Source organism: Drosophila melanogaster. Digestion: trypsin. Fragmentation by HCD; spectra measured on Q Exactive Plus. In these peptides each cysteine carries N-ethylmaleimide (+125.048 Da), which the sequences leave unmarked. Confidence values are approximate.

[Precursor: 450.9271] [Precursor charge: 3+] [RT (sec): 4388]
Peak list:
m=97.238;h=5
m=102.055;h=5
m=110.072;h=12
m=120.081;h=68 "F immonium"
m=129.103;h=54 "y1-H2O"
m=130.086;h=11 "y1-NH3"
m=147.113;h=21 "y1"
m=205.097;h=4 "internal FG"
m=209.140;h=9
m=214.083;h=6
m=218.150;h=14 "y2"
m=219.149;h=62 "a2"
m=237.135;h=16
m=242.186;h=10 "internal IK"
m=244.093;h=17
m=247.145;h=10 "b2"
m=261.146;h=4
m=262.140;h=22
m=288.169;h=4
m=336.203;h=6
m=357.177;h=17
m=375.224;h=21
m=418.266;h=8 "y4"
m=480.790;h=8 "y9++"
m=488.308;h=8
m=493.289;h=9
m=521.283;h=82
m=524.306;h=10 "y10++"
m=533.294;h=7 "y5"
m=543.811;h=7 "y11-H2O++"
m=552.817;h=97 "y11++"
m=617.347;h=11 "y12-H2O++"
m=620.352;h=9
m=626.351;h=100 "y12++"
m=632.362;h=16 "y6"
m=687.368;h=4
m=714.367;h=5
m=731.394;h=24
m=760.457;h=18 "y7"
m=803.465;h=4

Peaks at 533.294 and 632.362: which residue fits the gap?
gap=99.068; residue=valine (V); residue mass=99.068

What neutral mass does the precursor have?
1349.759 Da, where the mass equals 3 times (m/z − 1.00728).

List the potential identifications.
VFGSSIKVDSLAK, near certain, 99%
Further peaks fit a co-eluting peptide: HVVNAVNEILKD, 3+, precursor 450.92. Ions: 237.135 -> b2, 262.140 -> y2, 336.203 -> b3, 375.224 -> y3, 488.308 -> y4, 521.283 -> b5, 620.352 -> b6, 731.394 -> y6